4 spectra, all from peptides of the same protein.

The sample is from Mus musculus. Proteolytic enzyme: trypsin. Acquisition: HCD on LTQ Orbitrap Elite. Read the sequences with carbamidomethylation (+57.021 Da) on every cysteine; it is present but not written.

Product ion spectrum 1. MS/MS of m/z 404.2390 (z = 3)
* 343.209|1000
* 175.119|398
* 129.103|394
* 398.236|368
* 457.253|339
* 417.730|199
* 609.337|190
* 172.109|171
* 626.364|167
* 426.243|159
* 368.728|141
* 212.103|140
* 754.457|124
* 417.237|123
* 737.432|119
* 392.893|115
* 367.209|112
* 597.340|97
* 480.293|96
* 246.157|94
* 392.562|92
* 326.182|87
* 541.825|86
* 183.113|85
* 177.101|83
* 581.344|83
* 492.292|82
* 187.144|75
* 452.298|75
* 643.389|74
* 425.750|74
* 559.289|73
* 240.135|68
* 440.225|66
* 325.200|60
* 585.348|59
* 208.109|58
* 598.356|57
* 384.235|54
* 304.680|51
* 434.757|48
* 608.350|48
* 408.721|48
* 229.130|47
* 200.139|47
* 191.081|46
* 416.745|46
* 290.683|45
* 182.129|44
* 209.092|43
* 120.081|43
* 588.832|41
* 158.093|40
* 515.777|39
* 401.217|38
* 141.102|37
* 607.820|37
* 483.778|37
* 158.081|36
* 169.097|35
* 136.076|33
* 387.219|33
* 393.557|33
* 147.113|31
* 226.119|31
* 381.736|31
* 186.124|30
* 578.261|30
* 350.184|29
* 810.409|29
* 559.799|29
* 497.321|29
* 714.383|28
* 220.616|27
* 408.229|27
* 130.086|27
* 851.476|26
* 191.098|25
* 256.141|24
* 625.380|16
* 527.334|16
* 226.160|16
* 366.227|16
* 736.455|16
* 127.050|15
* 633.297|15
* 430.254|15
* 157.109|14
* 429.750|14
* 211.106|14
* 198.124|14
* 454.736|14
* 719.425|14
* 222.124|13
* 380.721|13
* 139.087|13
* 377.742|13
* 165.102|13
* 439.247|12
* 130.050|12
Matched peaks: {"y1": 175.119, "y2": 246.157, "y3": 343.209, "y3^2": 172.109, "y4": 457.253, "y4^2": 229.130, "y5": 585.348, "y8^2": 492.292, "y9^2": 541.825, "b3": 384.235, "b4": 497.321, "b5": 626.364, "b6": 754.457, "b7^2": 434.757, "y1-H2O": 157.109, "y1-NH3": 158.093, "y3-H2O": 325.200, "y3-NH3": 326.182, "y4-NH3": 440.225, "y4-NH3^2": 220.616, "y8-NH3^2": 483.778, "b2-NH3": 211.106, "b3-H2O": 366.227, "b3-NH3": 367.209, "b4-NH3": 480.293, "b5-H2O": 608.350, "b5-NH3": 609.337, "b5-H2O^2": 304.680, "b6-H2O": 736.455, "b6-NH3": 737.432, "b6-H2O^2": 368.728, "b7-NH3": 851.476, "b7-H2O^2": 425.750, "b7-NH3^2": 426.243, "a2": 200.139, "prec-H2O^3": 398.236, "internal PA-CO": 141.102, "internal PA": 169.097, "internal NP": 212.103, "internal RIEK": 527.334}
Peptide call: QVRIEKNPAR (99%)

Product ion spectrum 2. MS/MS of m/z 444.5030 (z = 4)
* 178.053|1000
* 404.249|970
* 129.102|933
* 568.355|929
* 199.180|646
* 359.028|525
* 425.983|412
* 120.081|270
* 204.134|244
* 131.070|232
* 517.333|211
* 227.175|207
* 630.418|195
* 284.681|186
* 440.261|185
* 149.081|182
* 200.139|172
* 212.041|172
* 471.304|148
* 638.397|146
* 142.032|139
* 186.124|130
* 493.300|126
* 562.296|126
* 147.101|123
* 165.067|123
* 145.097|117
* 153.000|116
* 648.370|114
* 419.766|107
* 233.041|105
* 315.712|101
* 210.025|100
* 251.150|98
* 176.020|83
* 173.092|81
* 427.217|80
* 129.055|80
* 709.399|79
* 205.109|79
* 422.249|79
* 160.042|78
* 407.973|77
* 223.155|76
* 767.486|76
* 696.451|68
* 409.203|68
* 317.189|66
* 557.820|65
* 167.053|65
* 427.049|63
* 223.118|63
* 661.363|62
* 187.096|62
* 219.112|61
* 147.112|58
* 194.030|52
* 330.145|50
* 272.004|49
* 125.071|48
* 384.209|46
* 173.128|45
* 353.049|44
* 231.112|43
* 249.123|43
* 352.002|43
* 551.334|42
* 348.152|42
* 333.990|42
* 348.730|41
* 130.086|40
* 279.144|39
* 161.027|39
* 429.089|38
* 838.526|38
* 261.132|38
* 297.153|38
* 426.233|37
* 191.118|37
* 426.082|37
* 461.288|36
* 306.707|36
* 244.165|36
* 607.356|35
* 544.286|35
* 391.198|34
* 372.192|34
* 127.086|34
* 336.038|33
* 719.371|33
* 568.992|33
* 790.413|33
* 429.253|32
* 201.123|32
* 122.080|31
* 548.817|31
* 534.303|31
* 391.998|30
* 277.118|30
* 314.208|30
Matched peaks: {"y1": 147.112, "y4": 471.304, "y5": 568.355, "y5^2": 284.681, "y6": 696.451, "y6^2": 348.730, "y7": 767.486, "y8": 838.526, "y8^2": 419.766, "y9^2": 493.300, "y10^2": 557.820, "y11^2": 607.356, "y13^2": 709.399, "b2": 173.092, "b6": 562.296, "b7": 661.363, "b8": 790.413, "y1-H2O": 129.102, "y1-NH3": 130.086, "y5-NH3": 551.334, "y10-H2O^2": 548.817, "b6-H2O": 544.286, "a2": 145.097, "a6": 534.303, "internal EFA-H2O": 330.145, "internal EFA": 348.152, "internal PPAR": 422.249, "immonium F": 120.081}
Peptide call: ATGKGFVEFAAKPPARK (99%)

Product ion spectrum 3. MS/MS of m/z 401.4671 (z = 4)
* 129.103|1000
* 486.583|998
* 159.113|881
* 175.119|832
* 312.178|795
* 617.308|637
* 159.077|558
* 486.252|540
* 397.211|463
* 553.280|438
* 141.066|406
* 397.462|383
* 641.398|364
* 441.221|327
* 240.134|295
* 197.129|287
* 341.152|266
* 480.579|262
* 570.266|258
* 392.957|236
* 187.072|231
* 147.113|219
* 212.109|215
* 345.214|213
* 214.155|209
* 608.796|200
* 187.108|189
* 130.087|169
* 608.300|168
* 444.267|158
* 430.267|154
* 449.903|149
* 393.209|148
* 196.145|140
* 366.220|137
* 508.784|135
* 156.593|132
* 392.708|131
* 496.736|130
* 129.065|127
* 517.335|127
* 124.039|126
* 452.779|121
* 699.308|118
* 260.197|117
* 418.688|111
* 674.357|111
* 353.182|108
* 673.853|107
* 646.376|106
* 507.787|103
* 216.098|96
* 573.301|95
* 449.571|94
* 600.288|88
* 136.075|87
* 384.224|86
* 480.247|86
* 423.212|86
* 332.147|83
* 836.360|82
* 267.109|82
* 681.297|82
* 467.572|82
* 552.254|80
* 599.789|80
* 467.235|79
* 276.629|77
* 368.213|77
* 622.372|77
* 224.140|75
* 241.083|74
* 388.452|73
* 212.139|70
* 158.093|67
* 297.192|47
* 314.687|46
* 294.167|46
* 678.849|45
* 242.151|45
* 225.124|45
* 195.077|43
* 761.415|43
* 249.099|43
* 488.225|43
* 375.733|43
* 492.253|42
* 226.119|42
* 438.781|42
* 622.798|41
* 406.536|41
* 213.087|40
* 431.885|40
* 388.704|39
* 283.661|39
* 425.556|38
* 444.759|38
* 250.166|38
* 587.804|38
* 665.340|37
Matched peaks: {"y1": 175.119, "y2": 312.178, "y2^2": 156.593, "y3": 441.221, "y4": 570.266, "y5": 699.308, "y6": 836.360, "y6^2": 418.688, "y7^2": 496.736, "y8^2": 553.280, "y9^2": 617.308, "y10^2": 673.853, "y10^3": 449.571, "y11^3": 492.253, "b7^2": 452.779, "y1-NH3": 158.093, "y2-H2O": 294.167, "y3-H2O": 423.212, "y3-H2O^2": 212.109, "y4-H2O": 552.254, "y4-H2O^2": 276.629, "y5-H2O": 681.297, "y5-H2O^2": 341.152, "y7-NH3^2": 488.225, "y9-H2O^2": 608.300, "y9-NH3^2": 608.796, "y10-NH3^2": 665.340, "b2-NH3": 240.134, "b5-H2O^2": 297.192, "b6-NH3^2": 375.733, "b7-NH3^2": 444.267, "b8-NH3^2": 508.784, "b9-NH3^2": 573.301, "prec-NH3^4": 397.211, "prec-NH3^4 iso1": 397.462, "y10^3 iso1": 449.903, "y10^2 iso1": 674.357}
Peptide call: KQIQLRHEEEHR (99%)

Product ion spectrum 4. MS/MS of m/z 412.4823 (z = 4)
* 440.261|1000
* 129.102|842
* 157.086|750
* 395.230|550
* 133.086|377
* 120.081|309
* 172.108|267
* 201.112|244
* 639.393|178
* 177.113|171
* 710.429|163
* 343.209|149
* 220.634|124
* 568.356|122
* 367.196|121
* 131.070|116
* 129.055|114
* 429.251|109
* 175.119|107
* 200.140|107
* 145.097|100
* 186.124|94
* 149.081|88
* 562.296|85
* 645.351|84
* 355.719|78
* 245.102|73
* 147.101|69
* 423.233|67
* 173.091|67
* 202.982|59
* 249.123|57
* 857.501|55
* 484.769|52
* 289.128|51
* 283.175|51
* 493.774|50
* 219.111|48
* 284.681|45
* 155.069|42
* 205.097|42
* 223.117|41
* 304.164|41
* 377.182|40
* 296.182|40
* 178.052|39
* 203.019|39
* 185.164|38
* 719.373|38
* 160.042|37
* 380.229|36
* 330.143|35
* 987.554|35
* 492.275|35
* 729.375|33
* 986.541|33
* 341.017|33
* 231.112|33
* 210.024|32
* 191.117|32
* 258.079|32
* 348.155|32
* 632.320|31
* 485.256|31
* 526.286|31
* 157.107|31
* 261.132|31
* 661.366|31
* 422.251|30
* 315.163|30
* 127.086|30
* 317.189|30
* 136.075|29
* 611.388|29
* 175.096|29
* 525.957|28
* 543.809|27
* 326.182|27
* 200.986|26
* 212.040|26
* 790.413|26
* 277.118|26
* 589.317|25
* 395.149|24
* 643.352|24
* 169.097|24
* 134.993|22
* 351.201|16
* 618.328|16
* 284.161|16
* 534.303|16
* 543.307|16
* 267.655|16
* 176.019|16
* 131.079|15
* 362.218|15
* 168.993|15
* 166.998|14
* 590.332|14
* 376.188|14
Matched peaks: {"y1": 175.119, "y3": 343.209, "y3^2": 172.108, "y4": 440.261, "y4^2": 220.634, "y5": 568.356, "y5^2": 284.681, "y6": 639.393, "y7": 710.429, "y7^2": 355.719, "y8": 857.501, "y8^2": 429.251, "y9": 986.541, "y9^2": 493.774, "y10^2": 543.307, "y12^2": 645.351, "y14^3": 492.275, "y15^3": 525.957, "b2": 173.091, "b6": 562.296, "b7": 661.366, "b8": 790.413, "y1-H2O": 157.107, "y3-NH3": 326.182, "y4-H2O": 422.251, "y4-NH3": 423.233, "y9-H2O^2": 484.769, "y9-NH3^2": 485.256, "y10-H2O^2": 534.303, "b7-H2O": 643.352, "a2": 145.097, "internal GFV": 304.164, "internal EFA-H2O": 330.143, "internal EFA": 348.155, "internal FVE": 376.188, "immonium F": 120.081}
Peptide call: ATGKGFVEFAAKPPAR (99%)

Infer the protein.
Paraspeckle component 1 (Pspc1, Q8R326).

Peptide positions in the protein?
QVRIEKNPAR (9-18), ATGKGFVEFAAKPPAR (194-209), ATGKGFVEFAAKPPARK (194-210), KQIQLRHEEEHR (345-356).

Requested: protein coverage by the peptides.
Together they cover 39 out of 523 residues (7%).